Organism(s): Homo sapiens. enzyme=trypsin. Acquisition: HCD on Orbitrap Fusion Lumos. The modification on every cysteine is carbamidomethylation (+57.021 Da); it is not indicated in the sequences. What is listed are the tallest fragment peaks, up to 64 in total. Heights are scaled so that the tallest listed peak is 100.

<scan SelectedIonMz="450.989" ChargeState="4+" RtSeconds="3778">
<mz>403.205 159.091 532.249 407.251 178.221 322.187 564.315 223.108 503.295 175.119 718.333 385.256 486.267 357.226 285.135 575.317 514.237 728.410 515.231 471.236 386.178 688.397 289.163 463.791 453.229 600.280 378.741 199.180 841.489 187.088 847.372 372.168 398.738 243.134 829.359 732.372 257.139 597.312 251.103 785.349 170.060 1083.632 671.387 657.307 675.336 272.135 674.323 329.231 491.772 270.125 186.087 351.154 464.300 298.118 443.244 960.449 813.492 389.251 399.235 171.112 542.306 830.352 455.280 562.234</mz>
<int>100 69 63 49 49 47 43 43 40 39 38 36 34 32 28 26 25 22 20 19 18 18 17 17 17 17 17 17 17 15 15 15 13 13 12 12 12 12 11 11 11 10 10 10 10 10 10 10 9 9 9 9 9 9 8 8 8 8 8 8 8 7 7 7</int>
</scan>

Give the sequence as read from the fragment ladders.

Precursor: m/z 450.989; charge: 4+; neutral mass: 1799.927 Da.

The y ladder begins at 19.018 (water plus a proton) and is read from the C-terminus:
y1 175.119: +156.101 = R
y2 289.163: +114.044 = N
y3 403.205: +114.042 = N
y4 532.249: +129.044 = E
y5 718.333: +186.084 = W
y6 847.372: +129.039 = E
y7 960.449: +113.077 = L/I
Difference between MH+ and the last y ion: 840.49 = an unread stretch

b-ion series, N-terminus onward, starting at 1.007 (a proton):
b 357.226: +356.219 = an unread stretch
b 486.267: +129.041 = E
b 728.410: +242.143 = a gap that may be E + L/I, or K + N (this step gives no order)
b 841.489: +113.079 = L/I
b 1083.632: +242.143 = a gap that may be E + L/I, or K + N (this step gives no order)

Reading, N- to C-terminus: [356.219 Da]E[242.143 Da]LLEWENNR (unresolved stretches are given as masses). Leu and Ile weigh the same, so both are written L.

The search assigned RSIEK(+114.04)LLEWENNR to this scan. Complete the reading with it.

RSI weighs 356.217, for the gap of 356.219.
K(+114.04) weighs 242.138, for the gap of 242.143.
The whole peptide comes to 1799.928 Da, against 1799.927 measured.

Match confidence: firm, 99%
Fragment ions: imm(W) (159.09), y1 (175.12), int IE (243.13), y2-NH3 (272.14), y2 (289.16), a3 (329.23), y5-NH3²⁺ (351.15), b3 (357.23), y3-NH3 (386.18), y3 (403.21), b4 (486.27), y4-H2O (514.24), y4 (532.25), b8²⁺ (542.31), y5 (718.33), b5 (728.41), a6 (813.49), y6-H2O (829.36), y6-NH3 (830.35), b6 (841.49), y6 (847.37), y7 (960.45), b8 (1083.63)
Probably mixed in: HFSVEGQLEFR/3 at m/z 450.23, with b2 (285.14), y2 (322.19), b3 (372.17), b4 (471.24), y4 (564.32), b5 (600.28)